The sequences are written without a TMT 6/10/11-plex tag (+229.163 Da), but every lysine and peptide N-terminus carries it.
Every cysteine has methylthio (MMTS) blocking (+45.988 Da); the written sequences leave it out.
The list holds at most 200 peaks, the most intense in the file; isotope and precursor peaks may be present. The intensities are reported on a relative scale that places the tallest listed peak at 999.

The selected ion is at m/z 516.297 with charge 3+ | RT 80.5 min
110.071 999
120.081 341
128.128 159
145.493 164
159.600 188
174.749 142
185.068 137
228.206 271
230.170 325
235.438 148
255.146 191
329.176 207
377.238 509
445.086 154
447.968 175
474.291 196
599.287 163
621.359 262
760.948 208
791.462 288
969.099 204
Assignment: FPFLGVHFTPR
How sure: 0.99
Elemental formula: C74[13C]4H112N17[15N]O15; Theoretical neutral mass: 1545.8659 Da; Cleavages seen: 5 of 10; Protein: L-2-hydroxyglutarate dehydrogenase, mitochondrial (L2HGDH, G1T197); Species: Oryctolagus cuniculus; Precursor neutral mass: 1545.869 Da; Order not fixed by the main ion series: L4-G5, H7-R11
Fragment annotation:
- imm(H), 110.071
- imm(F), 120.081
- tag reporter, 128.128
- whole tag, 230.170
- y2-NH3, 255.146
- y5(2+), 329.176
- b1, 377.238
- b2, 474.291
- b3, 621.359
- b5, 791.462

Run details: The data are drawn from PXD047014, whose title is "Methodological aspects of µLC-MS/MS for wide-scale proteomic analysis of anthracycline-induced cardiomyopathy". Sample from Oryctolagus cuniculus. The proteins underwent trypsin digestion. Mass spectrometer: Q Exactive. Fragmentation method: HCD.